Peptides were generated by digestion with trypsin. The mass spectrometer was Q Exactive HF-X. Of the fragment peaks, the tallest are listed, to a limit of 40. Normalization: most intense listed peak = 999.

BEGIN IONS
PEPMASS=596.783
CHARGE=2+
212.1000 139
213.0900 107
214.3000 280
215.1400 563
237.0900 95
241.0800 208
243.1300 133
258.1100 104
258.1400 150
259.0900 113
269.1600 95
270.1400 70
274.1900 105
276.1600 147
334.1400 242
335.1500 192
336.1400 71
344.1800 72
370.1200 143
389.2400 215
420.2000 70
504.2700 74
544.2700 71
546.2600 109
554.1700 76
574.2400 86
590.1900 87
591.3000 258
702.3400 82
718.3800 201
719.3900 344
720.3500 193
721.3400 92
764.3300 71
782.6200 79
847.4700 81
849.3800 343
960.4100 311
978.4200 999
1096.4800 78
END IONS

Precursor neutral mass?
Mass (neutral) 1191.551 Da, computed as (m/z − 1.00728) × 2.

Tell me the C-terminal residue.
Lysine, symbol K.

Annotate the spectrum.
215.14 -> b2 | 258.14 -> y2-H2O | 276.16 -> y2 | 344.18 -> b3 | 389.24 -> y3 | 504.27 -> y4 | 546.26 -> y9++ | 591.30 -> y5 | 702.34 -> y6-H2O | 720.35 -> y6 | 849.38 -> y7 | 960.41 -> y8-H2O | 978.42 -> y8

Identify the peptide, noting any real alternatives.
* TLEEESDLEK: 99%

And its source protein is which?
Melanoma inhibitory activity protein 2 (Mia2, A0A8I5ZSK4), residues 261 to 270; the same sequence is also encoded elsewhere (other genes: 1).

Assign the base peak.
The ion observed at m/z 978.4200 is y8. It represents the last 8 residues (EEESDLEK), charge 1+.

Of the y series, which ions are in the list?
y2, y3, y4, y5, y6, y7, y8 and y9.

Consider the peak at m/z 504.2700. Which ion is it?
That's y4 at m/z 504.2700, in other words the last 4 residues (DLEK), charge 1+.